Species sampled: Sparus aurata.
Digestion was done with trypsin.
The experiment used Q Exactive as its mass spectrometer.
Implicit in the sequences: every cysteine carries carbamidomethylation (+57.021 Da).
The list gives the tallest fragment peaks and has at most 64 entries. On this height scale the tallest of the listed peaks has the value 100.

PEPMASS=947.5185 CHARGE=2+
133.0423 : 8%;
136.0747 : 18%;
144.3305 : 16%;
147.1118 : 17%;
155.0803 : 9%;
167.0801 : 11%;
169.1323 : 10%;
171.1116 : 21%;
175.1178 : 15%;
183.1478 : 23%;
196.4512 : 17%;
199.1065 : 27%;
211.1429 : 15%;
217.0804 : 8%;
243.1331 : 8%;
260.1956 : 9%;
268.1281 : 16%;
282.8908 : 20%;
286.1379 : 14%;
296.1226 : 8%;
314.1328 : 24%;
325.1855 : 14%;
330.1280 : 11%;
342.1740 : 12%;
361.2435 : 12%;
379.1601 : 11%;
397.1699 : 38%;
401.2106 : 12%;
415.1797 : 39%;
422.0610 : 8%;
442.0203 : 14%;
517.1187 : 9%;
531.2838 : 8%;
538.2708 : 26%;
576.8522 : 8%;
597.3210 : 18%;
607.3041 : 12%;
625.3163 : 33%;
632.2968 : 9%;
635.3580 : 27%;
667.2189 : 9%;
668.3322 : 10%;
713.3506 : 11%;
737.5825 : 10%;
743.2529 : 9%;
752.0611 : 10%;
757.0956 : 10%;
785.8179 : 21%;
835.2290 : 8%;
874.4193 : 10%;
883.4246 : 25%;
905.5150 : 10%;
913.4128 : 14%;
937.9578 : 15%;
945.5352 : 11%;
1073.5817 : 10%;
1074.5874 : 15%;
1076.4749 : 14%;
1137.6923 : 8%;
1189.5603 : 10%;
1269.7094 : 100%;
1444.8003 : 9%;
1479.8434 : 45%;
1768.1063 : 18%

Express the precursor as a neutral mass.
Multiplying (m/z − 1.00728) by 2 gives a neutral mass of 1893.022 Da.

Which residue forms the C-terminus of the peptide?
It is lysine (K).

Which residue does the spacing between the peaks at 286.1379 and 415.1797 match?
The distance between the peaks is 129.0418, which fits the residue mass of glutamate (E), 129.0426.

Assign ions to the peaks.
y1 at 147.1118 | y2 at 260.1956 | y3 at 361.2435 | y8 at 945.5352 | y9 at 1073.5817 | y11 at 1269.7094 | y11++ at 635.3580 | y13 at 1479.8434 | b2 at 199.1065 | b3 at 286.1379 | b4 at 415.1797 | b6 at 625.3163 | b3-H2O at 268.1281 | b4-H2O at 397.1699 | b6-H2O at 607.3041 | a2 at 171.1116 | a6 at 597.3210 | internal PI-CO at 183.1478 | internal PI at 211.1429 | internal SE at 217.0804 | internal PSE-H2O at 296.1226 | internal PSE at 314.1328 | internal PVQ at 325.1855 | internal VQN at 342.1740 | internal PVQNTQ at 668.3322

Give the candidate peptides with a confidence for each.
TPSEPIPVQNTQQLTLK
Conf.: secure, 99%
Next best: n/a

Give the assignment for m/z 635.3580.
Identity of m/z 635.3580: y11++ - the last 11 residues (PVQNTQQLTLK), charge 2+.

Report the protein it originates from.
Integrator complex subunit 7 (INTS7, A0A671VLZ0), residues 824 to 840.

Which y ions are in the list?
y1, y2, y3, y8, y9, y11 and y13.

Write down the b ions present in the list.
b2, b3, b4 and b6.